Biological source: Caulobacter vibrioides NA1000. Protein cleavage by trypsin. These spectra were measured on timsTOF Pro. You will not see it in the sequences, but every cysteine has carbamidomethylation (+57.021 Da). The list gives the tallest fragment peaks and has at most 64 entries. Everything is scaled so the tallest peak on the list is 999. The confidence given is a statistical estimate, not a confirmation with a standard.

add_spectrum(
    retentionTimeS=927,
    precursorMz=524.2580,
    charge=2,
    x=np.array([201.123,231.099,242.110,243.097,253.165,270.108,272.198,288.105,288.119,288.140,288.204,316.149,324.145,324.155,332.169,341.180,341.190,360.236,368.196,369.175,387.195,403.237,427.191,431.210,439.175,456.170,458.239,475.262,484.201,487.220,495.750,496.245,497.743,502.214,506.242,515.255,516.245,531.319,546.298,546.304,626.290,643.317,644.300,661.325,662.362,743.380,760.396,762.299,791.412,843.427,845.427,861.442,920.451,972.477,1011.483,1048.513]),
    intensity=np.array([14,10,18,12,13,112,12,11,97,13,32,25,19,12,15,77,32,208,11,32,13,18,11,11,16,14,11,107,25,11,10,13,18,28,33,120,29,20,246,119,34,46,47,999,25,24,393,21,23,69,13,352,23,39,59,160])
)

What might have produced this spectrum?
GETVDADGKR
Conf.: confident, 99%

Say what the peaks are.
[(661.325, "y6"), (760.396, "y7"), (861.442, "y8"), (546.298, "y5"), (360.236, "y3"), (515.255, "precursor-H2O(2+)"), (270.108, "b3-H2O"), (475.262, "y4"), (288.119, "b3"), (843.427, "y8-H2O"), (644.300, "y6-NH3"), (643.317, "y6-H2O"), (972.477, "y9-H2O"), (369.175, "b4-H2O"), (502.214, "b5"), (484.201, "b5-H2O"), (316.149, "int TVD"), (201.123, "int TV"), (458.239, "y4-NH3"), (231.099, "int ET"), (495.750, "y9(2+)")]

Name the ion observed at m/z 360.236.
At m/z 360.236 the ion is y3, which denotes the last 3 residues (GKR), charge 1+.

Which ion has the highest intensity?
That peak, m/z 661.325, is y6: the last 6 residues (DADGKR), charge 1+.